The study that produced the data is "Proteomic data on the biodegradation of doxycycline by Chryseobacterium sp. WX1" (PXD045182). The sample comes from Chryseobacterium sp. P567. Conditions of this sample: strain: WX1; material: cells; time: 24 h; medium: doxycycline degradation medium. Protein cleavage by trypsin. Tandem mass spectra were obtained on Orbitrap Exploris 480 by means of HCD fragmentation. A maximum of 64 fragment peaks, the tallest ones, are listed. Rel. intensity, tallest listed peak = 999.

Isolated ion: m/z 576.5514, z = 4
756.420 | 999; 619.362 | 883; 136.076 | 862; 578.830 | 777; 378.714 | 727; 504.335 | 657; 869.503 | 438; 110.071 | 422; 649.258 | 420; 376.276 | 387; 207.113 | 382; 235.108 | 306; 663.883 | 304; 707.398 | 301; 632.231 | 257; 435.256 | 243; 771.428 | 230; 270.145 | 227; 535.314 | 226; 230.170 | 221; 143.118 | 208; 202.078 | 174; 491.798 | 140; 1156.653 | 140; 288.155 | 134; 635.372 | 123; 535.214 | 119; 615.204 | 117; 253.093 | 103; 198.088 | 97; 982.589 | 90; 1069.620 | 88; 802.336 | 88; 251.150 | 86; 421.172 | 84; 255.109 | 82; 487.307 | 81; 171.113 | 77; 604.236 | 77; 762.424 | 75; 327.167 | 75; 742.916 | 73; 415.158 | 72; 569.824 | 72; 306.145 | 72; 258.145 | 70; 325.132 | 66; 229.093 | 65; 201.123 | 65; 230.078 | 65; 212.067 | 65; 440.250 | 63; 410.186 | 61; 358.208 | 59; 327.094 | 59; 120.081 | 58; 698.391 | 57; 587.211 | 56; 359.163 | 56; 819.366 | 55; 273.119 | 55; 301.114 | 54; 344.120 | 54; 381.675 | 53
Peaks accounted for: 376.276 -> y1, 504.335 -> y2, 619.362 -> y3, 756.420 -> y4, 378.714 -> y4²⁺, 869.503 -> y5, 435.256 -> y5²⁺, 982.589 -> y6, 491.798 -> y6²⁺, 1069.620 -> y7, 535.314 -> y7²⁺, 1156.653 -> y8, 578.830 -> y8²⁺, 635.372 -> y9²⁺, 663.883 -> y10²⁺, 707.398 -> y11²⁺, 742.916 -> y12²⁺, 771.428 -> y13²⁺, 235.108 -> b2, 306.145 -> b3, 421.172 -> b4, 535.214 -> b5, 649.258 -> b6, 819.366 -> b8, 487.307 -> y2-NH3, 569.824 -> y8-H2O²⁺, 698.391 -> y11-H2O²⁺, 762.424 -> y13-H2O²⁺, 632.231 -> b6-NH3, 802.336 -> b8-NH3, 207.113 -> a2, 143.118 -> internal-LG-CO, 171.113 -> internal-LG, 201.123 -> internal-IS, 229.093 -> internal-NN, 230.078 -> internal-DN, 251.150 -> internal-LH, 253.093 -> internal-HD, 258.145 -> internal-SGI, 270.145 -> internal-ISS-H2O, 273.119 -> internal-GASG, 288.155 -> internal-ISS, 301.114 -> internal-ADN, 344.120 -> internal-DNN, 415.158 -> internal-ADNN, 110.071 -> imm. H, 136.076 -> imm. Y, 230.170 -> cleaved tag
Ranking:
- YAADNNLGASGISSLLHDQK[+229.1629] (almost certain)
Calculated mass: 2302.1756 Da; Share of listed intensity explained: 91%; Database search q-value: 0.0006; Protein: DUF937 domain-containing protein (EU348_08315, A0A411DLC9); Residues: 130-149; Order not fixed by the main ion series: Y1-A2